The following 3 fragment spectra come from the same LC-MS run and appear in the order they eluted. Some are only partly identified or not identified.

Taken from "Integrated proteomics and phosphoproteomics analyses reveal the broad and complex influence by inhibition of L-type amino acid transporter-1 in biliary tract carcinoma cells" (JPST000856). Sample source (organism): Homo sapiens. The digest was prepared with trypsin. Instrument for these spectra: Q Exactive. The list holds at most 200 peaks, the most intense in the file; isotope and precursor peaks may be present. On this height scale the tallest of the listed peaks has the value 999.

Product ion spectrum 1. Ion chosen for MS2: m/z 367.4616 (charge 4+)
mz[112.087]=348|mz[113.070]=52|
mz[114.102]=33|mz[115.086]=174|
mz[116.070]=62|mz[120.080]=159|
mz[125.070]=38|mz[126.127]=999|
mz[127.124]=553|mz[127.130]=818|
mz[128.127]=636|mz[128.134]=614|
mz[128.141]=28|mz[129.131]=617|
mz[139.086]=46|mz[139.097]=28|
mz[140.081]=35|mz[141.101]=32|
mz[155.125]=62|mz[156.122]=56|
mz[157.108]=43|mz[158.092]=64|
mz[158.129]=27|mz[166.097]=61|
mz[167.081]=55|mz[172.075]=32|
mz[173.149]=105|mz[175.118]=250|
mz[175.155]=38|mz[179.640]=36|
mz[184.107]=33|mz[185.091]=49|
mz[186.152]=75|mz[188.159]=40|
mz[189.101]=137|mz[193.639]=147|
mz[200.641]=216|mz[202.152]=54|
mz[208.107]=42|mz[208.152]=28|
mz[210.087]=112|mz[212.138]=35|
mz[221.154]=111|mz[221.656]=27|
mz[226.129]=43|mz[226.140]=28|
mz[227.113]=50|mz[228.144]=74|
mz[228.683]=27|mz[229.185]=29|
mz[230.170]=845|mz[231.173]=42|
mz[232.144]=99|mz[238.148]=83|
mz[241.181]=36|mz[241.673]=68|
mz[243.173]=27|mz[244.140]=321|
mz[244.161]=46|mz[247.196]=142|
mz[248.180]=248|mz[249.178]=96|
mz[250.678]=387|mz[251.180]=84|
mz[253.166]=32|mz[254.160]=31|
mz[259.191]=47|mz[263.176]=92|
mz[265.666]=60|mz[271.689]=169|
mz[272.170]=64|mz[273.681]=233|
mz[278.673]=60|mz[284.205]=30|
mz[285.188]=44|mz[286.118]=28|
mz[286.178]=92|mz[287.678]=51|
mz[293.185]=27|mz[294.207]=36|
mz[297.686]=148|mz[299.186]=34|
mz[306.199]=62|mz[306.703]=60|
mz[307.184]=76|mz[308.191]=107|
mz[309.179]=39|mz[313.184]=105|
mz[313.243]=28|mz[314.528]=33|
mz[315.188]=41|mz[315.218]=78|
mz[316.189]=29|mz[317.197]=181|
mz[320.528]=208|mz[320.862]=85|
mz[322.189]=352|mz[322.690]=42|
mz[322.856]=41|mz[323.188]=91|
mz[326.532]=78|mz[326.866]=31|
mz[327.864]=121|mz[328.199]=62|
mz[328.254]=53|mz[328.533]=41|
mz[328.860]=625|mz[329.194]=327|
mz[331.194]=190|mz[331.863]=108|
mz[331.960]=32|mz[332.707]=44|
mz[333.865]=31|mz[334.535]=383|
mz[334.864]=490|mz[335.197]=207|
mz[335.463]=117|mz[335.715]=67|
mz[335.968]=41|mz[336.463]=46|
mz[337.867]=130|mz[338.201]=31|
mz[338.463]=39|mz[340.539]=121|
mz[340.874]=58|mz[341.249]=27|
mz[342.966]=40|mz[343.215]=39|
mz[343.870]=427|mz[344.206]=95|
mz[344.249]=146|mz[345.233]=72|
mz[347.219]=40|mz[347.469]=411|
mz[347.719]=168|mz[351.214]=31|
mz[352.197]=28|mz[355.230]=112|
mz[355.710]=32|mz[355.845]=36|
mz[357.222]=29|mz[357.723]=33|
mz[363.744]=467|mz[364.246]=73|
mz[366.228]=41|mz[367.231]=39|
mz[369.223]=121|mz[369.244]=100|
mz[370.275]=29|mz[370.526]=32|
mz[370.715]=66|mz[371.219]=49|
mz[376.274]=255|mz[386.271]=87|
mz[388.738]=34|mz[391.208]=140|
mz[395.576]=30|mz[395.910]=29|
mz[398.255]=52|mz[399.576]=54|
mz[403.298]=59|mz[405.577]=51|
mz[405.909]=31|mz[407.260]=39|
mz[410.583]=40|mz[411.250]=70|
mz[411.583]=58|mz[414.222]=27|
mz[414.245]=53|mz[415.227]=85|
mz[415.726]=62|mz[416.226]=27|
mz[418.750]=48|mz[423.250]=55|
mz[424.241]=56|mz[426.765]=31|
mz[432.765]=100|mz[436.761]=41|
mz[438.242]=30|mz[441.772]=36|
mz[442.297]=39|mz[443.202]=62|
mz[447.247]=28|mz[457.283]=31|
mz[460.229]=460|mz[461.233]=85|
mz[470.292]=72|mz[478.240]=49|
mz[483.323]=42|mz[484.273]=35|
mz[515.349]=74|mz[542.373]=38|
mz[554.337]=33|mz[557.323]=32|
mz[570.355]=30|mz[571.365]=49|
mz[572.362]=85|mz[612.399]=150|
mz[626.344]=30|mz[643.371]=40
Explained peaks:
R-NH3 immonium: 112.087
reporter ion: 126.127
reporter ion: 127.124
reporter ion: 127.130
reporter ion: 128.127
reporter ion: 128.134
reporter ion: 128.141
reporter ion: 129.131
b1²⁺: 193.639
whole tag: 230.170
whole tag M+1: 231.173
b2²⁺: 244.161
b3-H2O²⁺: 278.673
b3²⁺: 287.678
y3²⁺: 315.218
b4-H3PO4²⁺: 322.189
b4-H3PO4²⁺ M+1: 322.690
precursor-H3PO4⁴⁺: 342.966
precursor-H3PO4⁴⁺ M+1: 343.215
y4-NH3²⁺: 355.230
y4²⁺: 363.744
y4²⁺ M+1: 364.246
b5-H3PO4²⁺: 370.715
b5-H3PO4²⁺ M+1: 371.219
y1: 376.274
b1: 386.271
y5-H3PO4²⁺: 398.255
y6-H3PO4²⁺: 441.772
y5²⁺: 447.247
b2-NH3: 470.292
y2-NH3: 515.349
b3-NH3: 557.323
y3-NH3: 612.399
b4-H3PO4: 643.371
Rank 1: [TMT6plex]-RTSS[Phospho]PPRK[TMT6plex], probability 0.75 or [TMT6plex]-RTS[Phospho]SPPRK[TMT6plex], probability 0.15
The site of the modification is ambiguous.

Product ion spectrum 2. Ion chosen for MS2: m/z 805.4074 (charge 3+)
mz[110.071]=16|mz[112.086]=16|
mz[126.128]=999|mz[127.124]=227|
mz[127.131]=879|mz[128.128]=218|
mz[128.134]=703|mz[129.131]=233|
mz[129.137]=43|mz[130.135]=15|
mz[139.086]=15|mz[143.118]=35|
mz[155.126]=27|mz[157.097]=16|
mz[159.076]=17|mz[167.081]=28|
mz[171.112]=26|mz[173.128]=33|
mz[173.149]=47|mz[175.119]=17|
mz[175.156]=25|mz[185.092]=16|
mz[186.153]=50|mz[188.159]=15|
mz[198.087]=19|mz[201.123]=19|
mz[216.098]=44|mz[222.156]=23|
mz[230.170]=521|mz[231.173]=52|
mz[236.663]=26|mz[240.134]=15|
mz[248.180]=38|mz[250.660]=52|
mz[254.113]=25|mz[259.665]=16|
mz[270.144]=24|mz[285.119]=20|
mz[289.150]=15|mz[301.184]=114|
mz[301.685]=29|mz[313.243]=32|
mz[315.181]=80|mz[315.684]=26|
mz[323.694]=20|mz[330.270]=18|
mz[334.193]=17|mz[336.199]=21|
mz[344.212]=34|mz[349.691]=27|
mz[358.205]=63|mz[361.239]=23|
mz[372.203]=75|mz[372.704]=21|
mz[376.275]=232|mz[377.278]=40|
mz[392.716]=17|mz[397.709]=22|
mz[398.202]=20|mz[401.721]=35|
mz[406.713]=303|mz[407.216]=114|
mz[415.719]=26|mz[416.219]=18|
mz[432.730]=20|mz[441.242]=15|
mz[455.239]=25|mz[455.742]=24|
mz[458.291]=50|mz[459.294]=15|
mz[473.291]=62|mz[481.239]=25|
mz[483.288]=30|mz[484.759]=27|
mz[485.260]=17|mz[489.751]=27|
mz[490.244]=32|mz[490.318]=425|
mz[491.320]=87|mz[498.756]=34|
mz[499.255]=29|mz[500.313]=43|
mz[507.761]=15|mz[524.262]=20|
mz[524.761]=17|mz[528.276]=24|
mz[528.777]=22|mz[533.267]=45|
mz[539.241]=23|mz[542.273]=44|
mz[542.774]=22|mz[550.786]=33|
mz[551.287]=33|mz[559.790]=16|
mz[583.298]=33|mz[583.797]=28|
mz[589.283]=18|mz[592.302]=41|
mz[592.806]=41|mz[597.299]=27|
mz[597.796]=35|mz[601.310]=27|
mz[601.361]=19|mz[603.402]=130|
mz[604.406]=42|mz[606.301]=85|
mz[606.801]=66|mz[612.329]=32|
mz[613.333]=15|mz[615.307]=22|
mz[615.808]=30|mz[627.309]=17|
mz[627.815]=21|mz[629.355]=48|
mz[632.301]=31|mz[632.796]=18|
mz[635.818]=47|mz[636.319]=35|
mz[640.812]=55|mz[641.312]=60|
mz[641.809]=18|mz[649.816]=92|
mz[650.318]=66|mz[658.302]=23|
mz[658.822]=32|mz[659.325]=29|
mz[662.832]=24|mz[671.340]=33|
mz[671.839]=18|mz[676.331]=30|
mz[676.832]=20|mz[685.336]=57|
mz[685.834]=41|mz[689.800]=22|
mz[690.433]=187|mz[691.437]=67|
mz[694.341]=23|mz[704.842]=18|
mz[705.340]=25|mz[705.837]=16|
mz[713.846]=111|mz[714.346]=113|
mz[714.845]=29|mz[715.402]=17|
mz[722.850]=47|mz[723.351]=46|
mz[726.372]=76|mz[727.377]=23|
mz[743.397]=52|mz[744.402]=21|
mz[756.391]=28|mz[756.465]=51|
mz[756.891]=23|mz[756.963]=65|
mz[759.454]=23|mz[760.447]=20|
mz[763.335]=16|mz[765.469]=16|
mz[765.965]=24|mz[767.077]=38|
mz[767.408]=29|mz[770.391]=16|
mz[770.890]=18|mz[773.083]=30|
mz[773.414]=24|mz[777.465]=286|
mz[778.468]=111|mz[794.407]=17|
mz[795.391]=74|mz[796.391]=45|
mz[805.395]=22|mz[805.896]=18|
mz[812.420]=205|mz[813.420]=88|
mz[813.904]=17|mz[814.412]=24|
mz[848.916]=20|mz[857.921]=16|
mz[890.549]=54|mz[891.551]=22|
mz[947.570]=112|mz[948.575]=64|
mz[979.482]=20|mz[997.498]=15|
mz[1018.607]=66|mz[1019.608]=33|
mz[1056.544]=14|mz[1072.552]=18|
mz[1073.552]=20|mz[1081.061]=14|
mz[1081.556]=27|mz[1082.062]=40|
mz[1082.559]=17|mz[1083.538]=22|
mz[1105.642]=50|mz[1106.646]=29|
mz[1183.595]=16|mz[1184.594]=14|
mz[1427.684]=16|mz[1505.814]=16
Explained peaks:
R-NH3 immonium: 112.086
reporter ion: 126.128
reporter ion: 127.124
reporter ion: 127.131
reporter ion: 128.128
reporter ion: 128.134
reporter ion: 129.131
reporter ion: 129.137
reporter ion: 130.135
internal GL-CO: 143.118
internal PS-CO: 157.097
internal SA: 159.076
internal PS-H2O: 167.081
internal GL: 171.112
internal LS-CO: 173.128
internal PS: 185.092
internal SQ-H2O: 198.087
internal LS: 201.123
internal SQ: 216.098
whole tag: 230.170
whole tag M+1: 231.173
b2²⁺: 250.660
b3²⁺: 315.181
b3²⁺ M+1: 315.684
b1: 344.212
b4²⁺: 372.203
b4²⁺ M+1: 372.704
y1: 376.275
y1 M+1: 377.278
b5-H3PO4²⁺: 406.713
b5-H3PO4²⁺ M+1: 407.216
b6-H3PO4²⁺: 455.239
b6-H3PO4²⁺ M+1: 455.742
y2-NH3: 473.291
b2-NH3: 483.288
y2: 490.318
y2 M+1: 491.320
b7-H3PO4²⁺: 498.756
b7-H3PO4²⁺ M+1: 499.255
b2: 500.313
b8-H3PO4²⁺: 542.273
b8-H3PO4²⁺ M+1: 542.774
a3: 601.361
y3: 603.402
y3 M+1: 604.406
b9-H3PO4²⁺: 606.301
b9-H3PO4²⁺ M+1: 606.801
b3-NH3: 612.329
b3-NH3 M+1: 613.333
b3: 629.355
b10-H3PO4²⁺: 649.816
b10-H3PO4²⁺ M+1: 650.318
b11-H3PO4²⁺: 685.336
b11-H3PO4²⁺ M+1: 685.834
b10-H2O²⁺: 689.800
y4: 690.433
y4 M+1: 691.437
b12-H3PO4²⁺: 713.846
b12-H3PO4²⁺ M+1: 714.346
b12-H3PO4²⁺ M+2: 714.845
a4: 715.402
b4-NH3: 726.372
b4-NH3 M+1: 727.377
b4: 743.397
b4 M+1: 744.402
y5-H2O: 759.454
b13-H3PO4²⁺: 770.391
b13-H3PO4²⁺ M+1: 770.890
y5: 777.465
y5 M+1: 778.468
b5-H3PO4: 812.420
b5-H3PO4 M+1: 813.420
b14-H3PO4²⁺: 813.904
b14-H3PO4²⁺ M+1: 814.412
y6: 890.549
y6 M+1: 891.551
y7: 947.570
y7 M+1: 948.575
y8: 1018.607
y8 M+1: 1019.608
b8-H3PO4: 1083.538
y9: 1105.642
y9 M+1: 1106.646
Rank 1: [TMT6plex]-NRENS[Phospho]PSSQSAGLSSINK[TMT6plex], probability 0.99

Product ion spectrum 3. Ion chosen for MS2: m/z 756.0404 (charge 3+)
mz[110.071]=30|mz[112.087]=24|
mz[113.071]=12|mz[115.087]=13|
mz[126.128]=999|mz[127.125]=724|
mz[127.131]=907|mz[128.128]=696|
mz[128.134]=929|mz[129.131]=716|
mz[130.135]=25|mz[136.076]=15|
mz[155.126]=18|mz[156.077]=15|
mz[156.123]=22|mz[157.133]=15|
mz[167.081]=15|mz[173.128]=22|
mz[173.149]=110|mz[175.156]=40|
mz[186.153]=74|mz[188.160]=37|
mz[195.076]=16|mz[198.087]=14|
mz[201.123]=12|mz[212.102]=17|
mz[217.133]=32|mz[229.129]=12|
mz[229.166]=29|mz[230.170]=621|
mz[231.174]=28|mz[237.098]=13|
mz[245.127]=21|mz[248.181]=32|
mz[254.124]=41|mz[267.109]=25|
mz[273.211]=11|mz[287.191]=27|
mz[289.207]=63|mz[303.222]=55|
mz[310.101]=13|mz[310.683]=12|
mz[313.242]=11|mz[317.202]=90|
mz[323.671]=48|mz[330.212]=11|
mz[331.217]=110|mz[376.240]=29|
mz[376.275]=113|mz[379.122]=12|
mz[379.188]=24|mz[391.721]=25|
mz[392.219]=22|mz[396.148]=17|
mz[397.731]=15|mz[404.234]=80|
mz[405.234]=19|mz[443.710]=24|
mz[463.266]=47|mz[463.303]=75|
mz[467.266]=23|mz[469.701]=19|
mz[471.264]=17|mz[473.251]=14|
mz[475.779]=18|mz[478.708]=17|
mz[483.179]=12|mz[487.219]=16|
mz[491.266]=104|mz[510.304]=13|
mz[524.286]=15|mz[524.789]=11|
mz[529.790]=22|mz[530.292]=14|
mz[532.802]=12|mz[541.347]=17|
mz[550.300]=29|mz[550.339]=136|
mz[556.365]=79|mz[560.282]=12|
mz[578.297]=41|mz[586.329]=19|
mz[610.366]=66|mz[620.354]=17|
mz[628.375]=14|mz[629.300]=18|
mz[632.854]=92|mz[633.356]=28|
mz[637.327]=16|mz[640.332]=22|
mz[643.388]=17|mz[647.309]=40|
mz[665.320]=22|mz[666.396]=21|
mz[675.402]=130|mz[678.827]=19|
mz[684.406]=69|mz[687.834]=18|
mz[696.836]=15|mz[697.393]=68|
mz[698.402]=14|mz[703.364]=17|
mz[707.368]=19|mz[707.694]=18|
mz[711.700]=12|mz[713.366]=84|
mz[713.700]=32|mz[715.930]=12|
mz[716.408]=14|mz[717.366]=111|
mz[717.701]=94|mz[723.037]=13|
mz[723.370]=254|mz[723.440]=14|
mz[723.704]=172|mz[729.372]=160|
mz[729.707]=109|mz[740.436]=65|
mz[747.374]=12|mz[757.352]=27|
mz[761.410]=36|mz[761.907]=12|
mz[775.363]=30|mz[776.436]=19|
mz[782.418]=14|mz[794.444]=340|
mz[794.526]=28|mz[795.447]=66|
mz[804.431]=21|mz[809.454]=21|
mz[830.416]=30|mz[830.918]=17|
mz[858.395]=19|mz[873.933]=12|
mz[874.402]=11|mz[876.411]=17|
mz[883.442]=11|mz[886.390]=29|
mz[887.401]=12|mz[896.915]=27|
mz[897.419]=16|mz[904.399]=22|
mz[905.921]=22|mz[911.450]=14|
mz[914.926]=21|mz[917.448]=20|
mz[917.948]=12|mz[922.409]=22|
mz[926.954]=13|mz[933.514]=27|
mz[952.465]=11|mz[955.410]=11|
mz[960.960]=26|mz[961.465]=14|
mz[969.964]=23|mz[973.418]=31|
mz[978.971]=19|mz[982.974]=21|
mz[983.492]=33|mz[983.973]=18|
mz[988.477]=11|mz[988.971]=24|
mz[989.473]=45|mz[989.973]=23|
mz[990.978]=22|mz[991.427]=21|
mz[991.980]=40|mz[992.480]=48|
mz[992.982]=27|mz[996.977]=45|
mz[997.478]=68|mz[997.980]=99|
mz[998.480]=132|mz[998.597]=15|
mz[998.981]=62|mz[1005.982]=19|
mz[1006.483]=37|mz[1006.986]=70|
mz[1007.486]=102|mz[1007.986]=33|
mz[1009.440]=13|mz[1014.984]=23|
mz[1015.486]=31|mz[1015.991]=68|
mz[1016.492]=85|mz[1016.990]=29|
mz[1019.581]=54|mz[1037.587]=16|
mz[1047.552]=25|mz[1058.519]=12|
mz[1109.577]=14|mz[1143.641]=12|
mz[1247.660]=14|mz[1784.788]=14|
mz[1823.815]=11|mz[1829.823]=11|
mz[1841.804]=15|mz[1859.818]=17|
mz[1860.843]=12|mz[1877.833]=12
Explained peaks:
R-NH3 immonium: 112.087
reporter ion: 126.128
reporter ion: 127.125
reporter ion: 127.131
reporter ion: 128.128
reporter ion: 128.134
reporter ion: 129.131
reporter ion: 130.135
whole tag: 230.170
whole tag M+1: 231.174
a1: 289.207
b1: 317.202
a2: 376.240
y1: 376.275
y5²⁺: 397.731
b2: 404.234
b2 M+1: 405.234
a3: 463.266
y2: 463.303
y6-NH3²⁺: 467.266
internal SLNR: 471.264
b3-H2O: 473.251
y6²⁺: 475.779
b3: 491.266
y7²⁺: 532.802
a4: 550.300
y3: 550.339
b4-H2O: 560.282
b4: 578.297
y11²⁺: 761.410
y11²⁺ M+1: 761.907
Rank 1: [TMT6plex]-SSSSS[Phospho]QESLNRPFSSK[TMT6plex], probability 0.85 or [TMT6plex]-SSSSSQES[Phospho]LNRPFSSK[TMT6plex], probability 0.10
The site of the modification is ambiguous.